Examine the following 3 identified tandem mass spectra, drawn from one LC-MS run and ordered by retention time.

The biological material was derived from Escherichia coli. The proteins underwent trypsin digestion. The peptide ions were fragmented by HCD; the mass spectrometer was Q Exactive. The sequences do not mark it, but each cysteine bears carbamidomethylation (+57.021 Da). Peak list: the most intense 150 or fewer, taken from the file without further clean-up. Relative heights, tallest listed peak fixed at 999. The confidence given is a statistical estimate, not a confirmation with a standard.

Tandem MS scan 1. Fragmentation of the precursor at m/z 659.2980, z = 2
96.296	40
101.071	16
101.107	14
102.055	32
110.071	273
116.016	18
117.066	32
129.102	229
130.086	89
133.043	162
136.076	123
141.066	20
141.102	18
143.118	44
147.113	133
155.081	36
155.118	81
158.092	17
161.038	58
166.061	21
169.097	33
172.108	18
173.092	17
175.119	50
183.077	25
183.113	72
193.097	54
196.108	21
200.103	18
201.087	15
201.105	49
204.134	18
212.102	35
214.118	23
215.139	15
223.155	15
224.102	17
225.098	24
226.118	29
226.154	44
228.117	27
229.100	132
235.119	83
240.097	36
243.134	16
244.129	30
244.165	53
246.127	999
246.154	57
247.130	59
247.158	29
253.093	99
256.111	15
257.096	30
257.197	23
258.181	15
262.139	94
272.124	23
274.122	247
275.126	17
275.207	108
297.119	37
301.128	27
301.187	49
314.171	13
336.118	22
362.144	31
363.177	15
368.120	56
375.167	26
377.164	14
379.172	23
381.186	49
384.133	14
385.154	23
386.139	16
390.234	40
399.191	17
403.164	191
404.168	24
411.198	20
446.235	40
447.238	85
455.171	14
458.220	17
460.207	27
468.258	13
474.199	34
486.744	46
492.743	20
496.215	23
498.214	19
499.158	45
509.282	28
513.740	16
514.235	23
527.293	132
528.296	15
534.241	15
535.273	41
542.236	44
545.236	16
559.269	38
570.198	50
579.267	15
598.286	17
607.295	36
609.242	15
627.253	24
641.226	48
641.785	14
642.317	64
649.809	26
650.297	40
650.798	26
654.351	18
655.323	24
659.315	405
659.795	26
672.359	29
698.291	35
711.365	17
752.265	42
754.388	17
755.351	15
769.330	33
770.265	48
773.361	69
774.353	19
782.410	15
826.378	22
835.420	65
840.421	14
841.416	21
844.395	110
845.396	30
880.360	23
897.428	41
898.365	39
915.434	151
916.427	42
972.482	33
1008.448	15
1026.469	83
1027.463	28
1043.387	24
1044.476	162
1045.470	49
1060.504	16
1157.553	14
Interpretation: CLEAAMDHDKK
Est. probability: 99%
Modified residues: only the fixed ones; Calculated monoisotopic mass: 1316.5853 Da; Precursor mass error: -2.9 ppm; Organism: Escherichia coli; Neutral mass: 1316.581 Da
Identified fragments: 246.127 a2; 110.071 imm H; 274.122 b2; 129.102 y1-H2O; 403.164 b3; 1044.476 y9; 133.043 a1; 915.434 y8; 147.113 y1; 527.293 y4; 844.395 y7; 275.207 y2; 253.093 int(DH); 130.086 y1-NH3; 1026.469 y9-H2O; 773.361 y6; 642.317 y5; 247.130 a2 iso1; 368.120 int(DHD); 381.186 int(HDK); 499.158 int(MDHD); 897.428 y8-H2O; 390.234 y3; 650.297 precursor-H2O^2; 474.199 b4; 102.055 imm E; 244.129 int(DK); 845.396 y7 iso1; 509.282 y4-H2O; 650.798 precursor-H2O^2 iso1; 375.167 a3; 183.077 int(EA-H2O); 404.168 b3 iso1; 1043.387 b9; 225.098 int(DH-CO); 385.154 b3-H2O; 257.197 y2-H2O; 272.124 int(EAA); 496.215 int(DHDK); 458.220 y8^2; 173.092 int(EA-CO); 275.126 b2 iso1; 243.134 int(LE); 513.740 y9-H2O^2; 545.236 b5; 201.087 int(EA); 528.296 y4 iso1; 256.111 b2-H2O; 755.351 y6-H2O; 258.181 y2-NH3; 215.139 int(LE-CO); 384.133 int(MDH); 455.171 int(AMDH); 1157.553 y10; 101.107 imm K; 314.171 int(LEA)

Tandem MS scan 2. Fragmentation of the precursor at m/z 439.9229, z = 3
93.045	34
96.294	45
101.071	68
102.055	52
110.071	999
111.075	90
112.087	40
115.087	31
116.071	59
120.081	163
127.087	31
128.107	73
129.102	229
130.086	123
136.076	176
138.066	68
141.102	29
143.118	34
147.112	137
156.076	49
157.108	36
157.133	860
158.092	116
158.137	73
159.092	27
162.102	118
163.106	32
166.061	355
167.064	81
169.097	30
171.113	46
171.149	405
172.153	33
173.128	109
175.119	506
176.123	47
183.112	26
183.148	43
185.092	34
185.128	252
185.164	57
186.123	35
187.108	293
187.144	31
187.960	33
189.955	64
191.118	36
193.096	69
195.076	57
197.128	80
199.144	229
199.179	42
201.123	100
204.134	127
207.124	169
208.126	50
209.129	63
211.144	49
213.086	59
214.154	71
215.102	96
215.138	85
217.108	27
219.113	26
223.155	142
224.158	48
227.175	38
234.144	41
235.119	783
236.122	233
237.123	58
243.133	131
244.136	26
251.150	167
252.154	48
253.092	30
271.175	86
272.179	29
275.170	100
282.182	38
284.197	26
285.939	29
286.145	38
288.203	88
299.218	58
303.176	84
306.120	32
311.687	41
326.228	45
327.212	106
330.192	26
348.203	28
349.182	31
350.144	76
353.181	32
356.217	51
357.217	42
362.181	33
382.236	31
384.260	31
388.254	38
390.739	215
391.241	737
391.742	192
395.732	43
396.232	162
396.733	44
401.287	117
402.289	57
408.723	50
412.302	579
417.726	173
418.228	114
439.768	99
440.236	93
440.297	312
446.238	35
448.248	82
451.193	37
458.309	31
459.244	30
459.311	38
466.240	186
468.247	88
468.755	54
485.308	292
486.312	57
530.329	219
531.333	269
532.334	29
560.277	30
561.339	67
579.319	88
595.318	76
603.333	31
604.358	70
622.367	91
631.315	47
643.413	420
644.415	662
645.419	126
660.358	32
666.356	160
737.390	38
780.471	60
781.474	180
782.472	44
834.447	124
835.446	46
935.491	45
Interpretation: AIVVTPDHPLAGK
Est. probability: 99%
Modified residues: none; Calculated monoisotopic mass: 1316.7452 Da; Precursor mass error: +1.2 ppm; Organism: Escherichia coli; Neutral mass: 1316.747 Da
Identified fragments: 110.071 imm H; 157.133 a2; 187.108 y2-NH3; 485.308 y5; 185.128 b2; 129.102 y1-H2O; 417.726 y8^2; 147.112 y1; 204.134 y2; 834.447 y8; 130.086 y1-NH3; 418.228 y8^2 iso1; 275.170 y3; 622.367 y6; 111.075 imm H iso1; 468.247 y9^2; 303.176 y6-NH3^2; 350.144 int(PDH); 158.137 a2 iso1; 486.312 y5 iso1; 408.723 y8-H2O^2; 631.315 int(PDHPLA); 835.446 y8 iso1; 935.491 y9; 311.687 y6^2; 737.390 y7; 388.254 y4; 282.182 int(PLA); 451.193 int(TPDH); 186.123 y2-H2O; 459.244 y9-H2O^2; 348.203 int(HPL); 284.197 b3
Probable co-eluting peptide: DVAFVSSR, charge 2, m/z 440.73; its peaks: 175.119 y1; 215.102 b2; 349.182 y3; 448.248 y4; 595.318 y5; 666.356 y6

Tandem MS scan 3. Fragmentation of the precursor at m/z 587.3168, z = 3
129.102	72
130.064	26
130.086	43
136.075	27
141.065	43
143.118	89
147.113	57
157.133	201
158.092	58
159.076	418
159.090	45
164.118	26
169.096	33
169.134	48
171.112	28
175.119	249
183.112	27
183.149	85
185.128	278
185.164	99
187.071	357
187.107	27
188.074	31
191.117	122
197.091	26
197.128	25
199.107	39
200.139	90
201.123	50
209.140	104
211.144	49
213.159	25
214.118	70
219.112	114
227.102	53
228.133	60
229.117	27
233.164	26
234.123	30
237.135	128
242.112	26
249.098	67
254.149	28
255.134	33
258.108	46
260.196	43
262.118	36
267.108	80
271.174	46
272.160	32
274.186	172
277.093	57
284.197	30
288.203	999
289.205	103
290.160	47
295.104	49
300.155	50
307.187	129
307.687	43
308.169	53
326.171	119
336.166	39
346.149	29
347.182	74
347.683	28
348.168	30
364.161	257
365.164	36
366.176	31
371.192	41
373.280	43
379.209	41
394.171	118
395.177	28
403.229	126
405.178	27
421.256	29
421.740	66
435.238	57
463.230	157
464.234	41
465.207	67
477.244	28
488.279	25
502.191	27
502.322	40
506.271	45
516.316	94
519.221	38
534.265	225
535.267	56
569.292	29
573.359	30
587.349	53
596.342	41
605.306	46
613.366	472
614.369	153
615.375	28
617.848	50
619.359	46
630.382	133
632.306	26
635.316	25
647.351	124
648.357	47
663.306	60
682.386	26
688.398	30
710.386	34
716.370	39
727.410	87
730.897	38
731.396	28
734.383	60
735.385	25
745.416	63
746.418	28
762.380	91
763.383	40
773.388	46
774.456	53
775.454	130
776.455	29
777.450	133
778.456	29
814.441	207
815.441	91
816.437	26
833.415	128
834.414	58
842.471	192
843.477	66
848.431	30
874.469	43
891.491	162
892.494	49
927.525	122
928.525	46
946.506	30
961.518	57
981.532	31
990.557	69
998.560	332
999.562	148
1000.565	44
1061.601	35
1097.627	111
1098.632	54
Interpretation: DALPEHVAISNPLDLR
Est. probability: 99%
Modified residues: none; Calculated monoisotopic mass: 1758.9264 Da; Precursor mass error: +1.2 ppm; Organism: Escherichia coli; Neutral mass: 1758.929 Da
Identified fragments: 288.203 y2; 613.366 y5; 159.076 a2; 187.071 b2; 998.560 y9; 185.128 int(AL); 364.161 int(PEH); 175.119 y1; 534.265 int(PEHVA); 814.441 y7; 157.133 int(AL-CO); 463.230 int(PEHV); 614.369 y5 iso1; 999.562 y9 iso1; 307.187 y5^2; 833.415 b8; 237.135 int(HV); 403.229 y3; 647.351 int(PEHVAI); 927.525 y8; 326.171 int(PLD); 1097.627 y10; 209.140 int(HV-CO); 289.205 y2 iso1; 516.316 y4; 815.441 y7 iso1; 762.380 b7; 143.118 int(VA-CO); 727.410 y6; 183.149 int(LP-CO); 267.108 int(EH); 249.098 int(EH-H2O); 663.306 b6; 734.383 a7; 158.092 y1-NH3; 834.414 b8 iso1; 535.267 int(PEHVA) iso1; 1098.632 y10 iso1; 227.102 int(PE); 308.169 int(HVA); 201.123 int(IS); 617.848 y11^2; 300.155 b3; 211.144 int(LP); 648.357 int(PEHVAI) iso1; 271.174 y2-NH3; 928.525 y8 iso1; 1000.565 y9 iso2; 307.687 y5^2 iso1; 464.234 int(PEHV) iso1; 596.342 y5-NH3; 763.383 b7 iso1; 199.107 int(PE-CO); 730.897 y13^2; 365.164 int(PEH) iso1; 710.386 y6-NH3; 272.160 a3; 188.074 b2 iso1; 366.176 int(EHV); 981.532 y9-NH3; 284.197 int(VAI); 946.506 b9; 348.168 int(EHV-H2O); 421.256 int(HVAI); 346.149 int(PEH-H2O); 615.375 y5 iso2; 477.244 int(LPEH); 171.112 int(VA); 731.396 y13^2 iso1; 229.117 int(LD); 183.112 int(IS-H2O); 816.437 y7 iso2; 635.316 a6; 735.385 a7 iso1